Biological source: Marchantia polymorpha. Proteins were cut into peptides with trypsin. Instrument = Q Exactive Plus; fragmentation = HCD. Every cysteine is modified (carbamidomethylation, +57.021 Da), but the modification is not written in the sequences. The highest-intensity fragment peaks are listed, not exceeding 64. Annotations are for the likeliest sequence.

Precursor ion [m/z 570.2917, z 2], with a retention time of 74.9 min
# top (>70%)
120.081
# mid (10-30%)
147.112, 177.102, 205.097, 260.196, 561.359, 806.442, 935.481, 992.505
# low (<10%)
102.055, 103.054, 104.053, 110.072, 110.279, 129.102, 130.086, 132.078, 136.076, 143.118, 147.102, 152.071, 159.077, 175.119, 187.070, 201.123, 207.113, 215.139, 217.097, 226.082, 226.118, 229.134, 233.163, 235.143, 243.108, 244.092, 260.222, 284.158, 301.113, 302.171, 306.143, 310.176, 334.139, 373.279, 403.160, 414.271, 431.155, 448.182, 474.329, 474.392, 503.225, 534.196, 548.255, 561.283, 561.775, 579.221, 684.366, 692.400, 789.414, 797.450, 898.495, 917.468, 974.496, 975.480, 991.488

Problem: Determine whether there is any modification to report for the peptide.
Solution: No, there is none to report.

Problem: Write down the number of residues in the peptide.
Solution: 10 residues long.

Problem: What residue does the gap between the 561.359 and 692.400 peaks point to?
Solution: Difference 131.041, in line with methionine (M) (residue mass 131.040).

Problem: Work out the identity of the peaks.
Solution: 147.112 [y1 +K] | 260.196 [y2 +L] | 373.279 [y3 +L] | 474.329 [y4 +T] | 561.359 [y5 +S] | 692.400 [y6 +M] | 806.442 [y7 +N] | 935.481 [y8 +E] | 992.505 [y9 +G] | 205.097 [b2 +FG] | 334.139 [b3 +E] | 448.182 [b4 +N] | 579.221 [b5 +M] | 129.102 [y1-H2O] | 130.086 [y1-NH3] | 789.414 [y7-NH3] | 917.468 [y8-H2O] | 974.496 [y9-H2O] | 975.480 [y9-NH3] | 431.155 [b4-NH3] | 177.102 [a2] | 306.143 [a3] | 561.283 [parent-H2O++] | 561.775 [parent-NH3++] | 159.077 [internal GE-CO] | 187.070 [internal GE] | 215.139 [internal TL] | 226.082 [internal EN-H2O] | 244.092 [internal EN] | 284.158 [internal STL-H2O] | 301.113 [internal GEN] | 302.171 [internal STL] | 102.055 [imm E] | 104.053 [imm M] | 120.081 [imm F]

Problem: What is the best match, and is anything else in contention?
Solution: FGENMSTLLK
Confidence: 0.99

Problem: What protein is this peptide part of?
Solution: Chalcone-flavonone isomerase family protein (Mp_6g05290, A0AAF6BNR7), residues 255 to 264; number of other genes with the same peptide: 1.

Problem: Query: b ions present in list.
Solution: b2, b3, b4 and b5.